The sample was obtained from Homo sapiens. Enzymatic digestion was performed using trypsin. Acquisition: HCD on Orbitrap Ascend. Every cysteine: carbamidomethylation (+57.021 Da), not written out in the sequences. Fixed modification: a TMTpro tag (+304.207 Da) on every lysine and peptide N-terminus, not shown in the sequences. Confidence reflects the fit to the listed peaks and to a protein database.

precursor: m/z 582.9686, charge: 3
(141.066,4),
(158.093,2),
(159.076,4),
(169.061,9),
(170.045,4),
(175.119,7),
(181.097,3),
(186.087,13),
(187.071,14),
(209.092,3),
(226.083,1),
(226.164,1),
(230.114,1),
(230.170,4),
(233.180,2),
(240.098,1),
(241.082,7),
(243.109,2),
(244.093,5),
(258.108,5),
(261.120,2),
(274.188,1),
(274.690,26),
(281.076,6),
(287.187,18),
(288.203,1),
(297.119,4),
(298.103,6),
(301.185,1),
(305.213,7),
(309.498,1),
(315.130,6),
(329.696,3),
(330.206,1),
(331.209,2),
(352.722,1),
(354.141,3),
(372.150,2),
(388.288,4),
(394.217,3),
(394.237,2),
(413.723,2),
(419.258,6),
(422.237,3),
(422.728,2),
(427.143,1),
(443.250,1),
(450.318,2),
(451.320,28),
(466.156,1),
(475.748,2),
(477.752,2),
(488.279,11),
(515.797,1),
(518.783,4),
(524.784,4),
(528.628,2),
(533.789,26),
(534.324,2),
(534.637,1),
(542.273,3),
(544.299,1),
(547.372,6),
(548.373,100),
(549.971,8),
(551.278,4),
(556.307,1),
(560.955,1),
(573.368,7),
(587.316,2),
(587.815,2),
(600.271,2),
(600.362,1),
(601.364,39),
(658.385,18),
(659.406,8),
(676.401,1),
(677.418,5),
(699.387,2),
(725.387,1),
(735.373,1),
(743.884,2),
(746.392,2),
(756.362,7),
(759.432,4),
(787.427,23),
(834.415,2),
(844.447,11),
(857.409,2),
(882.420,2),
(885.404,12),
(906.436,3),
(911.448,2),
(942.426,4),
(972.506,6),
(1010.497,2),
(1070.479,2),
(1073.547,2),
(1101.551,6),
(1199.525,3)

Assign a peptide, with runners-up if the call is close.
NS(ph)LGEGQEPK
P(correct): 0.99

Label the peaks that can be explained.
y1 at 451.320, y1^2+ at 226.164, y2 at 548.373, y2^2+ at 274.690, y3 at 677.418, y7^2+ at 524.784, b1 at 419.258, b4 at 756.362, b5 at 885.404, b6 at 942.426, b7 at 1070.479, b8 at 1199.525, y3-H2O at 659.406, y3-H2O^2+ at 330.206, y4-H2O^2+ at 394.237, b2-H3PO4 at 488.279, b3-H3PO4 at 601.364, b4-H3PO4 at 658.385, b5-H3PO4 at 787.427, b6-H3PO4 at 844.447, b7-H3PO4 at 972.506, b8-H3PO4 at 1101.551, a5 at 857.409, internal-GQ-CO at 158.093, internal-GE-CO at 159.076, internal-GE-H2O at 169.061, internal-GQ at 186.087, internal-GE at 187.071, internal-GEG-H2O at 226.083, internal-QE-CO at 230.114, internal-QE-H2O at 240.098, internal-GEG at 244.093, internal-QE at 258.108, internal-EGQ-H2O at 297.119, internal-EGQ at 315.130, internal-GEGQ at 372.150, intact tag at 305.213